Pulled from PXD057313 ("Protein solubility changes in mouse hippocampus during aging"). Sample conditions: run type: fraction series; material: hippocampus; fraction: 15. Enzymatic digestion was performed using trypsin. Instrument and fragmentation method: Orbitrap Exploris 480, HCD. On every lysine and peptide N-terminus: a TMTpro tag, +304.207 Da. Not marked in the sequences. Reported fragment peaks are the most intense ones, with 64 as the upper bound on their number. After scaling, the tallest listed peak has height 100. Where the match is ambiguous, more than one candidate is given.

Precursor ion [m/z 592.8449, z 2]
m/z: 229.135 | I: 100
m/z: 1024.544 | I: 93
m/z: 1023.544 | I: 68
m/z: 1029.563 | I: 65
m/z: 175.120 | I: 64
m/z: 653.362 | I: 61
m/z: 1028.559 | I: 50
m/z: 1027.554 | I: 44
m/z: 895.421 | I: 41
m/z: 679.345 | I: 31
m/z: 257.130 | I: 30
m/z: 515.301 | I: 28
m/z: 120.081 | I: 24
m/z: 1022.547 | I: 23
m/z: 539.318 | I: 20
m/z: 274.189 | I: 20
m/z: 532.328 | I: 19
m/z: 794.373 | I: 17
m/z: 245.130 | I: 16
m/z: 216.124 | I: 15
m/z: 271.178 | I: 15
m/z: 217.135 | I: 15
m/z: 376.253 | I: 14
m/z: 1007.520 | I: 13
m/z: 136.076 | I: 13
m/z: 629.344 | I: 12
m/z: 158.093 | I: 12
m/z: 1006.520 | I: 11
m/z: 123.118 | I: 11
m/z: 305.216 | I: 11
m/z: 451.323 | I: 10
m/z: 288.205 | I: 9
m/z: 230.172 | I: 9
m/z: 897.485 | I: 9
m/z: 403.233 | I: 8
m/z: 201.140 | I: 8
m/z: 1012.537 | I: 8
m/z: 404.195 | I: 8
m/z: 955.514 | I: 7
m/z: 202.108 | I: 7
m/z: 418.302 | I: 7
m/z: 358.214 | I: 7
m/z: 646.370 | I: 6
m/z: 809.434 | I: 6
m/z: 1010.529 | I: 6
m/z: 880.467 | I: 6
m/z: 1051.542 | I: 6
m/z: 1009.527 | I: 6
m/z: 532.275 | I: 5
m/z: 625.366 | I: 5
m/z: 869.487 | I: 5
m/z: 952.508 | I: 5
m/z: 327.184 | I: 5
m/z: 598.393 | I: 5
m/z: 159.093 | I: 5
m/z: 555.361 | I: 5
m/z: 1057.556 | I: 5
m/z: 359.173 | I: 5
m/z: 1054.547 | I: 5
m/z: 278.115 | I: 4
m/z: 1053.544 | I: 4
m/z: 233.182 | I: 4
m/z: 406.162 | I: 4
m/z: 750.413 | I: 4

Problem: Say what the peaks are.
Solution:
175.120: y(1)
288.205: y(2)
532.328: y(4)
646.370: y(5)
809.434: y(6)
376.253: b(1)
539.318: b(2)
653.362: b(3)
750.413: b(4)
897.485: b(5)
158.093: y(1)-NH3
271.178: y(2)-NH3
515.301: y(4)-NH3
629.344: y(5)-NH3
625.366: a(3)
869.487: a(5)
358.214: internal PFL
359.173: internal NPF
120.081: immonium F
136.076: immonium Y
305.216: intact tag

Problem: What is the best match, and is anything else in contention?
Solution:
* AYNPFLR, probability 99%

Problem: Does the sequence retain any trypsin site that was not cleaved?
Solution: Zero missed sites.

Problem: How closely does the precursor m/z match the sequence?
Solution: The m/z calculates to 592.8410, so the error is +6.6 ppm.

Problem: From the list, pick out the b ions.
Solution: b1, b2, b3, b4 and b5.